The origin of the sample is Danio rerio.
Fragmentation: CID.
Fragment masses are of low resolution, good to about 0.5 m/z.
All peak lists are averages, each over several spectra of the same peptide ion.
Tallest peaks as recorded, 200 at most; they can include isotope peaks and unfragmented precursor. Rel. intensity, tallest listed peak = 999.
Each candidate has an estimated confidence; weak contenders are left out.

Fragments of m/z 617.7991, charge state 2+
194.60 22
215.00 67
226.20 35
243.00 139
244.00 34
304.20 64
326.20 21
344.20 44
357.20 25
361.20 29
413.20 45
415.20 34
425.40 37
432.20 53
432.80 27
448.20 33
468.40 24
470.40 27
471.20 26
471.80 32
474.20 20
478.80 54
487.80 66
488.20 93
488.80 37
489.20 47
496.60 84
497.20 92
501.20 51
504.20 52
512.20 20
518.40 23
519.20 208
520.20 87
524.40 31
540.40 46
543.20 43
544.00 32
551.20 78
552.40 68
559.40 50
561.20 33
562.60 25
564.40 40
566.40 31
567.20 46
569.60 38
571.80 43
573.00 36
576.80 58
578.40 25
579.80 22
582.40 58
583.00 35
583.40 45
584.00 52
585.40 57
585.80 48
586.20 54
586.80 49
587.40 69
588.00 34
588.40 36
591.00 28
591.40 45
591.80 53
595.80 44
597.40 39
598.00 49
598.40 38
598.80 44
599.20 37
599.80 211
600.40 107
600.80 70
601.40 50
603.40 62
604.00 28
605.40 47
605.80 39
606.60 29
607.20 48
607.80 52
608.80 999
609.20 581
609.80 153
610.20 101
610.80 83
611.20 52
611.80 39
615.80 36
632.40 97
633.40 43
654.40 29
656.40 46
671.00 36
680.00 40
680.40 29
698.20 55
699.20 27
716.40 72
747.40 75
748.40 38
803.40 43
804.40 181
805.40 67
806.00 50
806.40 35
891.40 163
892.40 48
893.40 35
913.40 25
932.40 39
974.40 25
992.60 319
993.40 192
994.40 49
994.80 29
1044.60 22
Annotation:
- y2 +ER, 304.20
- y3 +Q, 432.20
- y4 +S, 519.20
- y5 +L, 632.40
- y6 +D, 747.40
- y7 +G, 804.40
- y8 +S, 891.40
- y9 +T, 992.60
- y9++, 497.20
- b2 +IE, 243.00
- b3 +T, 344.20
- b5 +SG, 488.20
- b7 +DL, 716.40
- b8 +S, 803.40
- y3-NH3, 415.20
- b3-H2O, 326.20
- b4-H2O, 413.20
- b9-H2O, 913.40
- precursor-H2O++, 608.80
- y4 isotope, 520.20
- y5 isotope, 633.40
- y6 isotope, 748.40
- y7 isotope, 805.40
- y8 isotope, 892.40
- y9 isotope, 993.40
Best match: IETSGDLSQER
Assignment confidence: 0.99
PTMs: none; Formula: C49H83N15O22; Monoisotopic mass: 1233.5837 Da; Matched intensity: 40%; Order taken from the database: I1-E2, E10-R11